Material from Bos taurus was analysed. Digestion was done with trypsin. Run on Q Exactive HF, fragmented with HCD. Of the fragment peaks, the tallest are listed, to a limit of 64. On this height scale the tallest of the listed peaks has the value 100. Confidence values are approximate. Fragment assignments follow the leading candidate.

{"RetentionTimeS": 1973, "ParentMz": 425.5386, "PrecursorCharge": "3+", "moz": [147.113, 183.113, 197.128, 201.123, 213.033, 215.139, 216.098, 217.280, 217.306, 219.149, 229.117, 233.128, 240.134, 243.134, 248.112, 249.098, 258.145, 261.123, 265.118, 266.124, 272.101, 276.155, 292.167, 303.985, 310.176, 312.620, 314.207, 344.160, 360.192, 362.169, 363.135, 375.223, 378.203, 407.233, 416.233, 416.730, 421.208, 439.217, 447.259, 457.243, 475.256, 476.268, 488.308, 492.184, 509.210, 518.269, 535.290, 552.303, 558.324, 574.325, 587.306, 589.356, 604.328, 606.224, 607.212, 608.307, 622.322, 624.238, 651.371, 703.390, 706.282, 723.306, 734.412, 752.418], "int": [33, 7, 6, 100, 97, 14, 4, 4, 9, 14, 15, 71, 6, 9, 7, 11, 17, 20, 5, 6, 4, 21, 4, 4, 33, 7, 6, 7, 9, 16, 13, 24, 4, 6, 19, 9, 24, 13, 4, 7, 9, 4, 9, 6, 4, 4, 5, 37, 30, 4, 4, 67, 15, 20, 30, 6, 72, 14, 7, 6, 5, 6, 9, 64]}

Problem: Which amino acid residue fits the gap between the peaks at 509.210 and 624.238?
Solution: Observed 115.028, residue mass 115.027, matched to aspartate (D).

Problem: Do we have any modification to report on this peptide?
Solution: No, none.

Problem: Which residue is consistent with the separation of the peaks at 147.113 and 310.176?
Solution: The gap is 163.063, which matches tyrosine (Y), residue mass 163.063.

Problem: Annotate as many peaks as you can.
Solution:
  147.113 y1
  310.176 y2
  439.217 y3
  552.303 y4
  651.371 y5
  266.124 b2
  509.210 b4
  624.238 b5
  312.620 b5(2+)
  723.306 b6
  292.167 y2-18
  421.208 y3-18
  248.112 b2-18
  249.098 b2-17
  492.184 b4-17
  606.224 b5-18
  607.212 b5-17
  706.282 b6-17

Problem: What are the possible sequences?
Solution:
1. QHNEDVLEYK: 99%

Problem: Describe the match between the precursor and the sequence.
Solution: Expected m/z 425.5386; deviation +0.1 ppm.